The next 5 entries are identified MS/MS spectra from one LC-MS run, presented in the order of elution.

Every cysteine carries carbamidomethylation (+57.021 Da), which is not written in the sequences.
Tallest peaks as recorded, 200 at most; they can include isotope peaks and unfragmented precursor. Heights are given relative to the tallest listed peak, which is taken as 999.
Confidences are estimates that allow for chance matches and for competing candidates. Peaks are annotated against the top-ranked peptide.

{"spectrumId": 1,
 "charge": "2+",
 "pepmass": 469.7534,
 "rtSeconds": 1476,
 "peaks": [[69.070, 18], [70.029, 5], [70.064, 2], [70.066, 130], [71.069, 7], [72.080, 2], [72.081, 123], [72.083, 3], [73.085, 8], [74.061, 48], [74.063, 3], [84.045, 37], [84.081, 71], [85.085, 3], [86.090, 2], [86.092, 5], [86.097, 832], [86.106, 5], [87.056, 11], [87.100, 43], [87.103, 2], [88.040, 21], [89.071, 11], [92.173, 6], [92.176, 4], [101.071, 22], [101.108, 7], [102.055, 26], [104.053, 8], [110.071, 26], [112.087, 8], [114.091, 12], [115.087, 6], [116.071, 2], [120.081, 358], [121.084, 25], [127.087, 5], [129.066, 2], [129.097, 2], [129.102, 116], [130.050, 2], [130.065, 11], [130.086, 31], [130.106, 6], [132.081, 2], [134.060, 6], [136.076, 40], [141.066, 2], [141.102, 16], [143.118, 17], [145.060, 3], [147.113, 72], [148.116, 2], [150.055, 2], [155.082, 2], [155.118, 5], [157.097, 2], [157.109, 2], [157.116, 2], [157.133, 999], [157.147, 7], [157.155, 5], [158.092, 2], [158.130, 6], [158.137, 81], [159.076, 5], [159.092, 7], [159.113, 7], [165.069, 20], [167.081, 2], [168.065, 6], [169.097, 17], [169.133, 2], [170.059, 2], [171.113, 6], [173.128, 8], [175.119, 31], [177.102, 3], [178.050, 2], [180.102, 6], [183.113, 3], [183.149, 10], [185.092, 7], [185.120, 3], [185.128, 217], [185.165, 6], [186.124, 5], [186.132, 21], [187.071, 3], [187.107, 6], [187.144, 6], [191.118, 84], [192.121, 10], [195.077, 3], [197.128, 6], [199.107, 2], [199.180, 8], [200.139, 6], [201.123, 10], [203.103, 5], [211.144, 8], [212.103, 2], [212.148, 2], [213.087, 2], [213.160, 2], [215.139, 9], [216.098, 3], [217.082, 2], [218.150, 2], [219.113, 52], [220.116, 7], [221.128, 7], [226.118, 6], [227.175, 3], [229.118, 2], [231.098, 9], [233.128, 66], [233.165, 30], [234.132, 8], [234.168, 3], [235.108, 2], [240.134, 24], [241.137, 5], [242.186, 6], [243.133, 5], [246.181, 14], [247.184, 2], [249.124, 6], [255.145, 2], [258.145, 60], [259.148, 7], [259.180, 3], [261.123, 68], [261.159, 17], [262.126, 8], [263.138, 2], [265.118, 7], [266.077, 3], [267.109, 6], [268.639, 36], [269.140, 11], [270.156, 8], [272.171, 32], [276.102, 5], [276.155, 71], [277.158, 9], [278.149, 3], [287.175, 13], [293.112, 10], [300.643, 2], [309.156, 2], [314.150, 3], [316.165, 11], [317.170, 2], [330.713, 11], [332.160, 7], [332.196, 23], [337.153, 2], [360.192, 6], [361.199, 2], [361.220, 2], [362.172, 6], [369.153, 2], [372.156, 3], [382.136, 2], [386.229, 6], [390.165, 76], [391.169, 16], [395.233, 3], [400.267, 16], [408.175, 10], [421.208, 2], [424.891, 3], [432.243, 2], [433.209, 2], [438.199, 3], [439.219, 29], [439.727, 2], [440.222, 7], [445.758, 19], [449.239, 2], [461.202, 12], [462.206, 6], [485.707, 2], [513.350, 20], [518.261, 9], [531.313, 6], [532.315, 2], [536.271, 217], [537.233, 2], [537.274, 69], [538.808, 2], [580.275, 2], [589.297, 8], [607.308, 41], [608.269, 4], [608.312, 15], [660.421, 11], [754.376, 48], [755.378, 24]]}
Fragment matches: y1 147.113, y2 276.155, y3 439.219, y4 536.271, y4^2 268.639, y5 607.308, y6 754.376, b2 185.128, b3 332.196, y1-H2O 129.102, y1-NH3 130.086, y2-H2O 258.145, y3-H2O 421.208, y4-H2O 518.261, y5-H2O 589.297, a2 157.133, internal-AP-CO 141.102, internal-AP 169.097, internal-FA-CO 191.118, internal-FA 219.113, internal-PY-CO 233.128, internal-IF-CO 233.165, internal-PY 261.123, internal-IF 261.159, internal-YE-CO 265.118, internal-YE 293.112, internal-FAP 316.165, internal-APY 332.160, internal-PYE-H2O 372.156, internal-PYE 390.165, internal-APYE 461.202, Imm-P 70.066, Imm-E-H2O 84.045, Imm-K-NH3 84.081, Imm-L/I 86.097, Imm-K 101.108, Imm-E 102.055, Imm-F 120.081, Imm-Y 136.076, Imm-P+i 71.069, Imm-K-NH3+i 85.085, Imm-L/I+i 87.100, Imm-F+i 121.084, y1+i 148.116, b2+i 186.132, internal-FA-CO+i 192.121, internal-FA+i 220.116, internal-PY-CO+i 234.132, internal-IF-CO+i 234.168, y2-H2O+i 259.148, internal-PY+i 262.126, y4^2+i 269.140, y2+i 277.158, internal-FAP+i 317.170, internal-PYE+i 391.169, y3+i 440.222, internal-APYE+i 462.206, y4+i 537.274, y5+i 608.312, y6+i 755.378
Top candidate: AIFAPYEK
Match confidence: 0.99

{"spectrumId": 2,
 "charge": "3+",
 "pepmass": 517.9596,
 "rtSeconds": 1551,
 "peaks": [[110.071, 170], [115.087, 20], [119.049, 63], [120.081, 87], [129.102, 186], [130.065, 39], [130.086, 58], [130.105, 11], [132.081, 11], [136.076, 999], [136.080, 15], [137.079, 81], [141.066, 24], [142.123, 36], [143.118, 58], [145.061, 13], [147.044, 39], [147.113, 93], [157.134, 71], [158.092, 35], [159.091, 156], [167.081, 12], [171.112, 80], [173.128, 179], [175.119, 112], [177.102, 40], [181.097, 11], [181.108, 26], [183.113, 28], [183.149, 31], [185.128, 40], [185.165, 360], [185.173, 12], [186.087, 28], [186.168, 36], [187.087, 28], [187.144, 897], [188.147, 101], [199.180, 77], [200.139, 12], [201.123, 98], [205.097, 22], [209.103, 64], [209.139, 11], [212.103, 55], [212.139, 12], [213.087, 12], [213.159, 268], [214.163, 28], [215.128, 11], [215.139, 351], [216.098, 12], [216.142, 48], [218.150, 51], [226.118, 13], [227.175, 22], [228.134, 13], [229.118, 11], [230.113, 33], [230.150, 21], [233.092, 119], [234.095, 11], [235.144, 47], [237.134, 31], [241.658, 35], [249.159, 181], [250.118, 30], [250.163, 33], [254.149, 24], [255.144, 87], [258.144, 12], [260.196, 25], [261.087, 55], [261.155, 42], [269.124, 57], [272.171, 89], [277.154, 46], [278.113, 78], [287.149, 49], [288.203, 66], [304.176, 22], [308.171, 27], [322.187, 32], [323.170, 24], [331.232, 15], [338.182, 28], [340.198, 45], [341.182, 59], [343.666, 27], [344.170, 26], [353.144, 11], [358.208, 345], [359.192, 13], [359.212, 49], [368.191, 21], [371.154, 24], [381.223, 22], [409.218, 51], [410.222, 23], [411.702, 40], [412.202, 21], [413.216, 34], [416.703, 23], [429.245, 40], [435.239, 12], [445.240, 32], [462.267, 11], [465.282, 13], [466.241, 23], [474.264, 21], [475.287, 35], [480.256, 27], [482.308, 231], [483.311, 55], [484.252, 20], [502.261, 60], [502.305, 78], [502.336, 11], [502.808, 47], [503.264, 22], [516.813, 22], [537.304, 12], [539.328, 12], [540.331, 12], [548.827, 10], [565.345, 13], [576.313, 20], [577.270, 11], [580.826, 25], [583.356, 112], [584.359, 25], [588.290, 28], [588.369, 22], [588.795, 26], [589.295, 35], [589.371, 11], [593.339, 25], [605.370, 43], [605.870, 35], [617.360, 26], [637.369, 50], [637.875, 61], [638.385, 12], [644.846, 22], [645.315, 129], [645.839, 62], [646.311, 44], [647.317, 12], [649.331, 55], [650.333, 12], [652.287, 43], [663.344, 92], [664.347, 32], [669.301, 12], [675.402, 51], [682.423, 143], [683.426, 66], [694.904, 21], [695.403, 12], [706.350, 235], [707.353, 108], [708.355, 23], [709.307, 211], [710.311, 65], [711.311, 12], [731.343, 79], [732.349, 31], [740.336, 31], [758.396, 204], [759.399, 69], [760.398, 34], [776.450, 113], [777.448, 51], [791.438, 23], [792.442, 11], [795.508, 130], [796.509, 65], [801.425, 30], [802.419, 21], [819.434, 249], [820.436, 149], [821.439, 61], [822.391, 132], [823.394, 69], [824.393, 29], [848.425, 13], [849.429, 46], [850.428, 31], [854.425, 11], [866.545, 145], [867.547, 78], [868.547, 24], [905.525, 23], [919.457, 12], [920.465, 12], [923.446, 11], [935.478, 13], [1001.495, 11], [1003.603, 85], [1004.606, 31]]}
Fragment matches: y1 175.119, y2 272.171, y4 482.308, y4^2 241.658, y5 583.356, y6 682.423, y7 795.508, y8 866.545, y9 1003.603, y9^2 502.305, y13^2 694.904, b2 278.113, b6^2 343.666, y1-NH3 158.092, y2-NH3 255.144, y4-NH3 465.282, y5-H2O 565.345, b2-NH3 261.087, b6-NH3 669.301, b7-NH3 740.336, a2 250.118, internal-VHA 308.171, internal-HAI 322.187, internal-TVH 338.182, internal-ATVH 409.218, Imm-H 110.071, Imm-Y 136.076, Imm-Y+i 137.079, internal-ATVH+i 410.222, y4+i 483.311, y9^2+i 502.808, y5+i 584.359, y6+i 683.426, y13^2+i 695.403, y7+i 796.509, y8+i 867.547, y8+2i 868.547, y9+i 1004.606
Top candidate: YNATVHAIVTPLPR
Match confidence: 0.99
Probably co-isolated: TIIGFGSPNK (2+, m/z 517.29): y1 147.113, b2 215.139, y2 261.155, y3 358.208, y4 445.240, y5 502.261, y6 649.331, y7 706.350, y8 819.434

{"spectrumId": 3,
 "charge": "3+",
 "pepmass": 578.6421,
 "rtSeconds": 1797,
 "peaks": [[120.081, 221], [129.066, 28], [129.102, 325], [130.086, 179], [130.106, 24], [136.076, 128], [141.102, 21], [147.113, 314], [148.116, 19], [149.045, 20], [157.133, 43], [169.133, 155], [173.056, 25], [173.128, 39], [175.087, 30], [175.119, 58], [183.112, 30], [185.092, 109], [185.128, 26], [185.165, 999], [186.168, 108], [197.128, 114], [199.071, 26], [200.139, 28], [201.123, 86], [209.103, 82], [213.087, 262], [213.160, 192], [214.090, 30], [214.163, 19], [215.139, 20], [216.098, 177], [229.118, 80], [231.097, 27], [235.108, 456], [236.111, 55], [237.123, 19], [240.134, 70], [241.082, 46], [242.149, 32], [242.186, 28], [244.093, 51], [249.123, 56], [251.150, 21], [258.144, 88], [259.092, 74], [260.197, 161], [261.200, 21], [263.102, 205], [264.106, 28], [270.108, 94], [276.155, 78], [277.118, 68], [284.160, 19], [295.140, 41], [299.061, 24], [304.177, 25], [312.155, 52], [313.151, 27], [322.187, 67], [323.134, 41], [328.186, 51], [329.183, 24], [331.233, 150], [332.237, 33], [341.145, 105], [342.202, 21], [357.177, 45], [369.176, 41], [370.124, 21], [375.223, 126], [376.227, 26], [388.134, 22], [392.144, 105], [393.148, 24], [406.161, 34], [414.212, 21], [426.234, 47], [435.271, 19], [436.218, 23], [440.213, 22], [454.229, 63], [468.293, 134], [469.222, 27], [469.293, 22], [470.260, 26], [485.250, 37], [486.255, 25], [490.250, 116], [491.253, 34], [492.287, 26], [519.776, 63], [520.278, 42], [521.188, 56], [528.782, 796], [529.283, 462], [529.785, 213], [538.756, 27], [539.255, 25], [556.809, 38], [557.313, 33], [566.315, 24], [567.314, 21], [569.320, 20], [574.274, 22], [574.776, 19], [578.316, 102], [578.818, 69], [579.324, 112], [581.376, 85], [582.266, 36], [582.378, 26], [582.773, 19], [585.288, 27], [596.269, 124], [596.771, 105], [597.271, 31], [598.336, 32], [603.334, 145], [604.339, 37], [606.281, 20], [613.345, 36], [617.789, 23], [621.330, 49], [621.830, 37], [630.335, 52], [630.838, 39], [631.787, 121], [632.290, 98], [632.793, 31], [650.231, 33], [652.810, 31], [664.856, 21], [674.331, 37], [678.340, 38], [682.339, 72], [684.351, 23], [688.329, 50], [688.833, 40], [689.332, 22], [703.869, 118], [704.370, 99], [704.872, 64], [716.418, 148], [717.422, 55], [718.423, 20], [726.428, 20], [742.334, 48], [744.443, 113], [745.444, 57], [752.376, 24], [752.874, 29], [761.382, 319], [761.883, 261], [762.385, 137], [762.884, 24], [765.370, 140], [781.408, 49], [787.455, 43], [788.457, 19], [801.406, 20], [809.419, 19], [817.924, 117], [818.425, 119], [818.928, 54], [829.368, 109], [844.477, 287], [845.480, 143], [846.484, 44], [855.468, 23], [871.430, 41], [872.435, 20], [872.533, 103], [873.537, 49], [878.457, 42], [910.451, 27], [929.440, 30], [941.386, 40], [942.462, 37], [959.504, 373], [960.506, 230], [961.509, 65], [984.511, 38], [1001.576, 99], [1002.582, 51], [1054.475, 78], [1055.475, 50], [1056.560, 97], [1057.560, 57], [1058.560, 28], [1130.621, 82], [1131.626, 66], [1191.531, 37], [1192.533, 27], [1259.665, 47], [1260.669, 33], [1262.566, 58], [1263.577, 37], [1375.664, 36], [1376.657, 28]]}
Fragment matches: y1 147.113, y2 260.197, y3 331.233, y4 468.293, y5 581.376, y6 744.443, y7 872.533, y8 1001.576, y9 1130.621, y10 1259.665, y10^2 630.335, y11^2 703.869, y12^2 761.382, y13^2 817.924, b2 213.160, b3 328.186, y1-H2O 129.102, y1-NH3 130.086, y2-H2O 242.186, y8-H2O^2 492.287, y9-H2O^2 556.809, y10-H2O^2 621.330, y12-H2O^2 752.376, y12-NH3^2 752.874, a2 185.165, internal-LHA 322.187, internal-EEE-H2O 370.124, internal-EEE 388.134, internal-DFE 392.144, internal-FEE 406.161, internal-YLH 414.212, internal-LHAI 435.271, internal-YLHA 485.250, internal-DFEE 521.188, Imm-F 120.081, Imm-Y 136.076, y1-H2O+i 130.106, y1+i 148.116, a2+i 186.168, b2+i 214.163, y2+i 261.200, y3+i 332.237, internal-DFE+i 393.148, y4+i 469.293, internal-YLHA+i 486.255, y9-H2O^2+i 557.313, y5+i 582.378, y10-H2O^2+i 621.830, y10^2+i 630.838, y11^2+i 704.370, y11^2+2i 704.872, y6+i 745.444, y12^2+i 761.883, y12^2+2i 762.385, y12^2+3i 762.884, y13^2+i 818.425, y13^2+2i 818.928, y7+i 873.537, y8+i 1002.582, y9+i 1131.626, y10+i 1260.669
Top candidate: VIDFEEEKYLHAIK
Match confidence: 0.99

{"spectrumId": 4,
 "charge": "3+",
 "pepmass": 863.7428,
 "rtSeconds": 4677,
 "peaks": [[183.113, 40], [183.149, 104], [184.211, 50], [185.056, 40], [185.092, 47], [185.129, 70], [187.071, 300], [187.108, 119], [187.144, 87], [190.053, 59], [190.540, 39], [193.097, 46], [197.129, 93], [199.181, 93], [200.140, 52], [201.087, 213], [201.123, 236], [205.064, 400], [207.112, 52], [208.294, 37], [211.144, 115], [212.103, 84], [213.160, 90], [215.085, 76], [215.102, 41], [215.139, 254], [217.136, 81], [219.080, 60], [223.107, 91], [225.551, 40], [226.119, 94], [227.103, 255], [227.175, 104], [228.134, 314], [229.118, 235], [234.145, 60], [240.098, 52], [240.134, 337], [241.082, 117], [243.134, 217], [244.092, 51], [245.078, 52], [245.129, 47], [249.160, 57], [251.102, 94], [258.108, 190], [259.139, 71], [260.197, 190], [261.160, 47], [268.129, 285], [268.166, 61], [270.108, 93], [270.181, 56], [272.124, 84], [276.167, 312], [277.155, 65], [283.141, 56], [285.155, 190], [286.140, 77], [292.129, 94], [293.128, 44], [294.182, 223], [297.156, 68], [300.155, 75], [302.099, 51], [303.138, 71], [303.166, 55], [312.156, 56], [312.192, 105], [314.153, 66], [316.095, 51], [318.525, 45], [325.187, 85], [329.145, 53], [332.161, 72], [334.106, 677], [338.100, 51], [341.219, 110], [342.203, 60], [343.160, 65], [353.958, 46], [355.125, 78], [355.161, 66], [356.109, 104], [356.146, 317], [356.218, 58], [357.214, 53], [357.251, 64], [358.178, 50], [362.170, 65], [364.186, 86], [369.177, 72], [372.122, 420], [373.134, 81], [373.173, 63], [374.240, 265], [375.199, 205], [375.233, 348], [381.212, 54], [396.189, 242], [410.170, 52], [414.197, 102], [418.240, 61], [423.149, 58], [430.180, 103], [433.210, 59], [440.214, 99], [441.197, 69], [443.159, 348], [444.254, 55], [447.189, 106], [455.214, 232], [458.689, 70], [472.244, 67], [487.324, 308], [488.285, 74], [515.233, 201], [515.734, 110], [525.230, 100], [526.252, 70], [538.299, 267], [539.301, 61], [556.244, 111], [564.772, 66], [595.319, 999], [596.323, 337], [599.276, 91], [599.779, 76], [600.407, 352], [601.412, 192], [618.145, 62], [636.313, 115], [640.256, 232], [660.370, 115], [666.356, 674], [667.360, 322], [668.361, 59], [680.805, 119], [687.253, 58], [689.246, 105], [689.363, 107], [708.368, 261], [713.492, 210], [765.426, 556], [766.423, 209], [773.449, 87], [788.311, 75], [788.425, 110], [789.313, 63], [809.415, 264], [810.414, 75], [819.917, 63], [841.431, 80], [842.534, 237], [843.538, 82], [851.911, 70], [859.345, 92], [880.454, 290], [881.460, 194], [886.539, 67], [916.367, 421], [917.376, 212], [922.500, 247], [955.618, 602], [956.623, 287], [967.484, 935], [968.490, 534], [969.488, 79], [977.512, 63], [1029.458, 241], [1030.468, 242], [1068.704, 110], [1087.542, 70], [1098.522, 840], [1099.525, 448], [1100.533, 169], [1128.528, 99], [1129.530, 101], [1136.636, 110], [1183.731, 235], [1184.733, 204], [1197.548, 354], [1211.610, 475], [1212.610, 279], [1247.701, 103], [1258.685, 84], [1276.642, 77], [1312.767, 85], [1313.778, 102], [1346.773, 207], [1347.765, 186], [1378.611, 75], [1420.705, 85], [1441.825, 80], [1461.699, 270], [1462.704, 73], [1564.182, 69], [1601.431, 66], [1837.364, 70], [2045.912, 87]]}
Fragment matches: y2 276.167, y3 375.233, y4 538.299, y5 595.319, y6 666.356, y7 765.426, y8 880.454, y9 967.484, y10 1098.522, y11 1211.610, y13 1461.699, b2 205.064, b3 334.106, b6 689.246, b7 788.311, b8 859.345, b9 916.367, b10 1029.458, b11 1128.528, b13 1378.611, y2-NH3 259.139, b3-CH4SO 270.108, b3-H2O 316.095, b12-H2O 1197.548, a11 1100.533, internal-VAG 228.134, internal-GLV 270.181, internal-AGY 292.129, internal-EVA 300.155, internal-LMS-H2O 314.153, internal-LMS 332.161, internal-VAGL 341.219, internal-DVAG 343.160, internal-EPE 356.146, internal-GLVS 357.214, internal-SYL 364.186, internal-SDVA 373.173, internal-LMSD 447.189, internal-PEEV 455.214, internal-PEEVA 526.252, y4+i 539.301, y5+i 596.323, y6+i 667.360, y6+2i 668.361, y7+i 766.423, b7+i 789.313, y8+i 881.460, b9+i 917.376, y9+i 968.490, y9+2i 969.488, b10+i 1030.468, y10+i 1099.525, b11+i 1129.530, y11+i 1212.610, y13+i 1462.704
Top candidate: M(+15.99)GEPEEVAGLVSYLMSDVAGYVTR
Match confidence: 0.99
Probably co-isolated: EGVQEDILEILLNLK (2+, m/z 863.48): b2 187.071, y2 260.197, b3 286.140, y3 374.240, b4 414.197, y4 487.324, y5 600.407, y6 713.492, y7 842.534, y8 955.618, y9 1068.704, y10 1183.731, y11 1312.767

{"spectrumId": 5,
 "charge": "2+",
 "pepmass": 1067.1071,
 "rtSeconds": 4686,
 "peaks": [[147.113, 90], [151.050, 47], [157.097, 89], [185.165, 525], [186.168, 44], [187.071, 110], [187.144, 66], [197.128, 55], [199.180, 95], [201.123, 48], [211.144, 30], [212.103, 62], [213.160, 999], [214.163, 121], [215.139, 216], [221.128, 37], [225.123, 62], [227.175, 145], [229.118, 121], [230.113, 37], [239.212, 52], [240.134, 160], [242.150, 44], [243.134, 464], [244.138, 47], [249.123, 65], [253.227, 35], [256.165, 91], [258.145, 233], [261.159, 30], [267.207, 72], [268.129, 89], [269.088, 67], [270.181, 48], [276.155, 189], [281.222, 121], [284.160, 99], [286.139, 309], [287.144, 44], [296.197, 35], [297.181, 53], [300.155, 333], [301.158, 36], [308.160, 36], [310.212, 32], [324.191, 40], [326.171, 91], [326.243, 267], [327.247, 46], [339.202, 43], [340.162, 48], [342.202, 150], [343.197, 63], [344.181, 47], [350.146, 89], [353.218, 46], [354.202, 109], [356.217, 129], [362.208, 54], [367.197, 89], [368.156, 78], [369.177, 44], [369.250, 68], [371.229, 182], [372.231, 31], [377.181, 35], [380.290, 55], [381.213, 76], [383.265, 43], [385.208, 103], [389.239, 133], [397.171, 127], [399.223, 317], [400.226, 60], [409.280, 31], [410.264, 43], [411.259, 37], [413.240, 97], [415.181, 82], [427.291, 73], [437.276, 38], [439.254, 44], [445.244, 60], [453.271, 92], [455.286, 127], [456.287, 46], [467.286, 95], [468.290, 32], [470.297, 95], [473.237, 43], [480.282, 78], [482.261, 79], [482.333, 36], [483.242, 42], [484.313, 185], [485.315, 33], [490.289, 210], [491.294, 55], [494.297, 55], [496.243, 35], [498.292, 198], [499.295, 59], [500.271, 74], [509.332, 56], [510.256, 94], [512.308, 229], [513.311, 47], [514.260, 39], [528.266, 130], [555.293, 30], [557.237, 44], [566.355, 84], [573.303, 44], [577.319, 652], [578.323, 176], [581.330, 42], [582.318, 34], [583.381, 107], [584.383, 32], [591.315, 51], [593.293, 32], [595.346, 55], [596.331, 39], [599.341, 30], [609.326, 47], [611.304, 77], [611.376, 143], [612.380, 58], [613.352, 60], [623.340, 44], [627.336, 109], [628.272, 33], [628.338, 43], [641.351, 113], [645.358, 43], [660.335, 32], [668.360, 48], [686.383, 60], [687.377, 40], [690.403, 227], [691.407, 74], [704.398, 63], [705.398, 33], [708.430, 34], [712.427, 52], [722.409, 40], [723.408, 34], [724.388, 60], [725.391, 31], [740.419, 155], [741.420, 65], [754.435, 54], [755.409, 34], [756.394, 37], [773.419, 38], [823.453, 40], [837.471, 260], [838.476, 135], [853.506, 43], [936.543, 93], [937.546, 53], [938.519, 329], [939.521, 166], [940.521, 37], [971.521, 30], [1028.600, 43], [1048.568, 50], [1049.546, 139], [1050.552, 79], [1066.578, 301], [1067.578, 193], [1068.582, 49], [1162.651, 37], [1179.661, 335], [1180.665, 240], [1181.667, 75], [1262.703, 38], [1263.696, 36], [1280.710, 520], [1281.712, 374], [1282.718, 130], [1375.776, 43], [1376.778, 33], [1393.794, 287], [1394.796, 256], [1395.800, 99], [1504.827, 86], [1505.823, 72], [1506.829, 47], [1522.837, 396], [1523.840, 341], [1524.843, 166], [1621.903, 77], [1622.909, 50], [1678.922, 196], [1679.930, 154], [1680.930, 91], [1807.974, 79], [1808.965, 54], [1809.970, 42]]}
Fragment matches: y1 147.113, y2 276.155, y3 389.239, y4 490.289, y5 577.319, y6 690.403, y7 837.471, y8 938.519, y10 1179.661, y11 1280.710, y12 1393.794, y13 1522.837, y14 1621.903, y15 1678.922, y16 1807.974, b2 213.160, b3 326.243, b4 455.286, b5 512.308, b6 611.376, b7 740.419, b8 853.506, y2-H2O 258.145, y3-H2O 371.229, y9-H2O 1048.568, y9-NH3 1049.546, y10-H2O^2 581.330, y11-H2O 1262.703, y12-H2O 1375.776, y13-H2O 1504.827, b4-H2O 437.276, b5-H2O 494.297, b7-H2O 722.409, b9-H2O 936.543, a2 185.165, a4 427.291, a5 484.313, a6 583.381, a7 712.427, internal-GV 157.097, internal-EG 187.071, internal-LT-CO 187.144, internal-LT-H2O 197.128, internal-LL-CO 199.180, internal-IS 201.123, internal-QT-H2O 212.103, internal-LT 215.139, internal-TF-CO 221.128, internal-LE-H2O 225.123, internal-LL 227.175, internal-VE 229.118, internal-QT 230.113, internal-LQ 242.150, internal-LE 243.134, internal-TF 249.123, internal-FI 261.159, internal-EGV-H2O 268.129, internal-EGV 286.139, internal-LEG 300.155, internal-VEL-H2O 324.191, internal-ELT-H2O 326.171, internal-VEL 342.202, internal-TLQ 343.197, internal-ELT 344.181, internal-LLE 356.217, internal-TFI 362.208, internal-QTF 377.181, internal-LEGV 399.223, internal-LLEG 413.240, internal-EGVE 415.181, a2+i 186.168, b2+i 214.163, internal-LE+i 244.138, internal-EGV+i 287.144, internal-LEG+i 301.158, b3+i 327.247, y3-H2O+i 372.231, internal-LEGV+i 400.226, b4+i 456.287, a5+i 485.315, y4+i 491.294, b5+i 513.311, y5+i 578.323, a6+i 584.383, b6+i 612.380, y6+i 691.407, b7-H2O+i 723.408, b7+i 741.420, y7+i 838.476, b9-H2O+i 937.546, y8+i 939.521, y8+2i 940.521, y9-NH3+i 1050.552, y10+i 1180.665, y10+2i 1181.667, y11-H2O+i 1263.696, y11+i 1281.712, y11+2i 1282.718, y12-H2O+i 1376.778, y12+i 1394.796, y12+2i 1395.800, y13-H2O+i 1505.823, y13-H2O+2i 1506.829, y13+i 1523.840, y13+2i 1524.843, y14+i 1622.909, y15+i 1679.930, y15+2i 1680.930, y16+i 1808.965, y16+2i 1809.970
Top candidate: VLLEGVELTLQTFISTIEK
Match confidence: 0.99

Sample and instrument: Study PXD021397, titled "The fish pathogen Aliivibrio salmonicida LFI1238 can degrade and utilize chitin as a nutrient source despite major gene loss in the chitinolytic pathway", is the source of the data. Sample origin: Aliivibrio salmonicida LFI1238. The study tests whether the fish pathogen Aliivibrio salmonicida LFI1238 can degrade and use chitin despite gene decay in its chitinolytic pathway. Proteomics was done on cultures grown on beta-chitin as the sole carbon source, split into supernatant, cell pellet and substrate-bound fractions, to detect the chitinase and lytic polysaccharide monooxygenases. Sample details: strain: LFI1238; medium: minimal medium with 1% beta-chitin as sole carbon source; time: mid-exponential phase. The peptides come from proteins digested with trypsin. MS2 spectra: HCD, acquired on Q Exactive.